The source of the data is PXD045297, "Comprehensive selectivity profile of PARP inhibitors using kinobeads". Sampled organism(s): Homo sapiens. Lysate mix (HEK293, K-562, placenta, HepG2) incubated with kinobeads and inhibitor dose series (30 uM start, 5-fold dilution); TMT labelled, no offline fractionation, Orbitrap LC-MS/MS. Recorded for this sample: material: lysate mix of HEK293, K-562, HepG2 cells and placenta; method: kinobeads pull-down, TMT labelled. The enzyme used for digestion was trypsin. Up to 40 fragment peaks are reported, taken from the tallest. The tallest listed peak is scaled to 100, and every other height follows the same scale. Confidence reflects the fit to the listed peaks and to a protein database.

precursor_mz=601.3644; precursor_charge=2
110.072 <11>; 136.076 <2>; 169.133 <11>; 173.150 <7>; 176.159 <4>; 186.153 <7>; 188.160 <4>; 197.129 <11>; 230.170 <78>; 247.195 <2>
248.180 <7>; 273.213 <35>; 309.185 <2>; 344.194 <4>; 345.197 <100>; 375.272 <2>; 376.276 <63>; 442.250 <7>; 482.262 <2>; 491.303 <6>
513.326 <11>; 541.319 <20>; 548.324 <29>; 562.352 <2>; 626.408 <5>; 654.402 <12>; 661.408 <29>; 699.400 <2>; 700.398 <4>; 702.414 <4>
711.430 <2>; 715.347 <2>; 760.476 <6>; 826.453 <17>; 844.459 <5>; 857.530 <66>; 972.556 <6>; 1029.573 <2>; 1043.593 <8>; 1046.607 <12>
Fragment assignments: 376.276 -> y1 +K[+229.1629] | 491.303 -> y2 +D | 548.324 -> y3 +G | 661.408 -> y4 +L | 760.476 -> y5 +V | 857.530 -> y6 +P | 345.197 -> b1 +[+229.1629]-D | 442.250 -> b2 +P | 541.319 -> b3 +V | 654.402 -> b4 +L | 711.430 -> b5 +G | 826.453 -> b6 +D | 513.326 -> a3 | 626.408 -> a4 | 169.133 -> int. PV-CO | 197.129 -> int. PV | 482.262 -> int. PVLGD | 230.170 -> intact tag
Ranking:
1) [+229.1629]-DPVLGDK[+229.1629]: near certain
Modifications: a TMT 6/10/11-plex tag on the N-terminus and a TMT 6/10/11-plex tag on K7; Formula: C48[13C]8H94N10[15N]2O16; Precursor mass error: +1.9 ppm; Intensity explained: 78%; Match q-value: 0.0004; From protein: Pyridoxal kinase (PDXK, O00764); Residues: 113-119; Measured neutral mass: 1200.714 Da; Peptide ends: one end was not made by the enzyme; Order not fixed by the main ion series: none